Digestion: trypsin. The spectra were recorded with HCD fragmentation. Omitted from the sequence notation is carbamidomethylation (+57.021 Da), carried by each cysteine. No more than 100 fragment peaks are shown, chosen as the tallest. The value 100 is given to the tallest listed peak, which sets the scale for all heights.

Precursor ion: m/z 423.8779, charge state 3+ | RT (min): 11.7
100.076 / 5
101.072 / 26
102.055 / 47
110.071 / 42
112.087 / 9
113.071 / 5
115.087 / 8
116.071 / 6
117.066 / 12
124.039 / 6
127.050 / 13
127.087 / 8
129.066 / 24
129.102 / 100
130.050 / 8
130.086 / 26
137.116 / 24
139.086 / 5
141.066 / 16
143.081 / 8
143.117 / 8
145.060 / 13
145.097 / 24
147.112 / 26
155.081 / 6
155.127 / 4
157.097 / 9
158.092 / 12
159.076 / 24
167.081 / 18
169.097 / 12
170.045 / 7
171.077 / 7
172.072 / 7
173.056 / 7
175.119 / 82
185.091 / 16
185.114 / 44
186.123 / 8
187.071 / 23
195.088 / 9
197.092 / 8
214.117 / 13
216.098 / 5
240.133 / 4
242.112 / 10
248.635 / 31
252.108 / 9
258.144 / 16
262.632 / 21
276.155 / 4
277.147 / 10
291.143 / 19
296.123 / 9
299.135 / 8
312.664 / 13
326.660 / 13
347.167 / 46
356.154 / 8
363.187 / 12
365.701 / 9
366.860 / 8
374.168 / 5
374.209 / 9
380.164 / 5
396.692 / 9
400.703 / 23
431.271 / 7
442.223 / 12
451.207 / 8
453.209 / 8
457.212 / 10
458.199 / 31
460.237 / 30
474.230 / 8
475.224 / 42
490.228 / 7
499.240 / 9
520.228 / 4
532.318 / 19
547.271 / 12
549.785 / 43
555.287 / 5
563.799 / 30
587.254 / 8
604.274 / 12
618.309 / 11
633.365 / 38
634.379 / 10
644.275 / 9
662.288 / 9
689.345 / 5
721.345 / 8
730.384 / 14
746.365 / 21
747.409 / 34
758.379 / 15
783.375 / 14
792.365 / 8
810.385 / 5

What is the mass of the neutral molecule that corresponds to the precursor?
1268.612 Da, where the mass equals 3 times (m/z − 1.00728).

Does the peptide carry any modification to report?
No reportable modification.

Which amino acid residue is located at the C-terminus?
Lysine, written K.

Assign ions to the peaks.
y1 +K = 147.11, y2 +E = 276.16, y3 +S = 363.19, y4 +P = 460.24, y5 +S = 547.27, y6 +A = 618.31, y7 +A = 689.35, y8 +G = 746.37, y11(2+) +GGH = 499.24, b2 +GS = 145.06, b6(2+) = 262.63, b7(2+) +G = 291.14, b8(2+) +A = 326.66, b10 +AS = 810.39, y1-H2O = 129.10, y1-NH3 = 130.09, y2-H2O = 258.14, y11-H2O(2+) = 490.23, b2-H2O = 127.05, b10-H2O = 792.37, b10-H2O(2+) = 396.69, a2 = 117.07, int(GGH) = 252.11, imm E = 102.06, imm H = 110.07

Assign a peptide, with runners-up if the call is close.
{"GSKGGHGAASPSEK": "99%"}

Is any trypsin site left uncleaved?
Missed cleavages: 1; C-terminal to K3.